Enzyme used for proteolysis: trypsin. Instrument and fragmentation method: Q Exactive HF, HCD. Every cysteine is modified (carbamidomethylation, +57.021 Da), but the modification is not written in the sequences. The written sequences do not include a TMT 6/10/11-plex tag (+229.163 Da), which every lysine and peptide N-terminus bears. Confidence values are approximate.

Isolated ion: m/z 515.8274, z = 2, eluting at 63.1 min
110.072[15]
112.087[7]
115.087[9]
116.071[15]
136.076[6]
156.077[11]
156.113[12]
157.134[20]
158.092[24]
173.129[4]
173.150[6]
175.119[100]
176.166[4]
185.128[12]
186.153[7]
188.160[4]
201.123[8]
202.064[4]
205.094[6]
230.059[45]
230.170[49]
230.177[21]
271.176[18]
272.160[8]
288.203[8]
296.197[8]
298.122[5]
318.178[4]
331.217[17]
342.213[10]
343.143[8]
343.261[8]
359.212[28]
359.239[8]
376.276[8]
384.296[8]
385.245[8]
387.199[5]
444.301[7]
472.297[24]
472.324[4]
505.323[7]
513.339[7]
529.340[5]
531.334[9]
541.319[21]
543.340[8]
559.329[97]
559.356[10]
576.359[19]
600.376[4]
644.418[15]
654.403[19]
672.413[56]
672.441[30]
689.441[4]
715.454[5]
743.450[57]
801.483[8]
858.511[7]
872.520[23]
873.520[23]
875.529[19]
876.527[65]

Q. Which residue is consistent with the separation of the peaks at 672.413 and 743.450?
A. The spacing of 71.037 matches alanine (A), whose residue mass is 71.037.

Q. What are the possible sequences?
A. ELSIAIR [strong, 95%]

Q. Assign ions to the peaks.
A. y1 175.119; b3 559.329; b5 743.450; b4 672.413; whole tag 230.170; y6 672.441; b1 359.212; y1-NH3 158.092; b2 472.297; b3-H2O 541.319; int IA-CO 157.134; b4-H2O 654.403; y2-NH3 271.176; a1 331.217; a4 644.418; int IA 185.128; y5 559.356; y3-NH3 342.213; a3 531.334; y3 359.239; int LSIA 385.245; int SIA 272.160; int LS 201.123; y2 288.203; a2 444.301; Imm-R-NH3 112.087; a5 715.454; int LS-CO 173.129; y4 472.324

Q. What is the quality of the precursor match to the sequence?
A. theoretical_mz=515.8265; error=+1.7 ppm.

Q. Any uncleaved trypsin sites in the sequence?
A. The peptide contains none.

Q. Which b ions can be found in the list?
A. b1, b2, b3, b4 and b5.

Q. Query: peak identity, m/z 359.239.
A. The signal at m/z 359.239 corresponds to y3, namely the last 3 residues (AIR), charge 1+.